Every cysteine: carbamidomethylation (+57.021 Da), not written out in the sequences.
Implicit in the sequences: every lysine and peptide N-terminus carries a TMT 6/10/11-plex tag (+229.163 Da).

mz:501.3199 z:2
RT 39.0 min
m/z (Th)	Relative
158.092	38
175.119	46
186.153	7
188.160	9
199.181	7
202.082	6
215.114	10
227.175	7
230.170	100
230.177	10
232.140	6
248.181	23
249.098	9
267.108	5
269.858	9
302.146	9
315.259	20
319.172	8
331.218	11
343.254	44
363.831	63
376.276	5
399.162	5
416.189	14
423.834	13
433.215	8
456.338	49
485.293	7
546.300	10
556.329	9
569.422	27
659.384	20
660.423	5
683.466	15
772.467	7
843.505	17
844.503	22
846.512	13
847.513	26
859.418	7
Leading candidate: LLLNSGR, 0.99
Modifications: only the fixed ones; Monoisotopic mass: 1000.6232 Da; Error: +2.0 ppm; Matched intensity: 61%; Bonds covered: 6 of 6; From protein: Ankyrin repeat domain 29 (Ankrd29, D3YVV3); Position in protein: 30-36
Annotation: 175.119 -> y1; 232.140 -> y2; 319.172 -> y3; 433.215 -> y4; 546.300 -> y5; 659.384 -> y6; 343.254 -> b1; 456.338 -> b2; 569.422 -> b3; 683.466 -> b4; 158.092 -> y1-NH3; 215.114 -> y2-NH3; 302.146 -> y3-NH3; 416.189 -> y4-NH3; 315.259 -> a1; 199.181 -> internal-LL-CO; 202.082 -> internal-NS; 227.175 -> internal-LL; 230.170 -> whole tag

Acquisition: The sample was taken from Mus musculus. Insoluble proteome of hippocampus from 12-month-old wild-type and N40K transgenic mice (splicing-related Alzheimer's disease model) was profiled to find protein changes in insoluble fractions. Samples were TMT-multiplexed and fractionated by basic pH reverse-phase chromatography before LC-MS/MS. Digestion protease: trypsin. MS instrument: Q Exactive HF | fragmentation: HCD.